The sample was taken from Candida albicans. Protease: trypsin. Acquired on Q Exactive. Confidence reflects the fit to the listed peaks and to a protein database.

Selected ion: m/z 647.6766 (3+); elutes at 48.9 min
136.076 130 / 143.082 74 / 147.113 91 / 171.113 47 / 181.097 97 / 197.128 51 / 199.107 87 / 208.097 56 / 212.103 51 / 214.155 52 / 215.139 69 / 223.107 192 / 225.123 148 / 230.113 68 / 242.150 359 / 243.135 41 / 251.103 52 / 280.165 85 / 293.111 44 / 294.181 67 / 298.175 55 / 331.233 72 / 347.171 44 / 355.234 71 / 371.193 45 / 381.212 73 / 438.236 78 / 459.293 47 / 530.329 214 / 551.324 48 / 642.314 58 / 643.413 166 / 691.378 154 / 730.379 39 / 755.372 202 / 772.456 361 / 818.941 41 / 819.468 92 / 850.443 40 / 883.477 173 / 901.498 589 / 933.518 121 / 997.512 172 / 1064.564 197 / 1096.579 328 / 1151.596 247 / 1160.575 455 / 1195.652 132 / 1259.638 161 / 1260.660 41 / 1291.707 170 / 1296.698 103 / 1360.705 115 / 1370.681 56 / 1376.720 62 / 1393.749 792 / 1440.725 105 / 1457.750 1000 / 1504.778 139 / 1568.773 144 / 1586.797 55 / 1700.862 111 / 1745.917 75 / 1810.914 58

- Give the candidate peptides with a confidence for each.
  IQLEPTVYNKGM(+15.99)LGSFK
Assignment confidence: 99%

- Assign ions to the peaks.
    136.076 immonium Y
  147.113 y1
  171.113 LG internal
  181.097 PT-H2O internal
  199.107 PT internal
  214.155 a2
  215.139 LE-CO internal
  225.123 b2-NH3
  242.150 b2
  243.135 LE internal
  280.165 PTV-H2O internal
  294.181 y2
  298.175 PTV internal
  355.234 b3
  371.193 QLE internal
  381.212 y3
  438.236 y4
  551.324 y5
  691.378 y7-CH4SO
  755.372 y7
  819.468 y8-CH4SO
  850.443 y15^2
  883.477 y8
  933.518 y9-CH4SO
  997.512 y9
  1096.579 y10-CH4SO
  1160.575 y10
  1195.652 y11-CH4SO
  1259.638 y11
  1296.698 y12-CH4SO
  1360.705 y12
  1393.749 y13-CH4SO
  1440.725 y13-NH3
  1457.750 y13
  1568.773 y14-H2O
  1586.797 y14
  1810.914 y16-NH3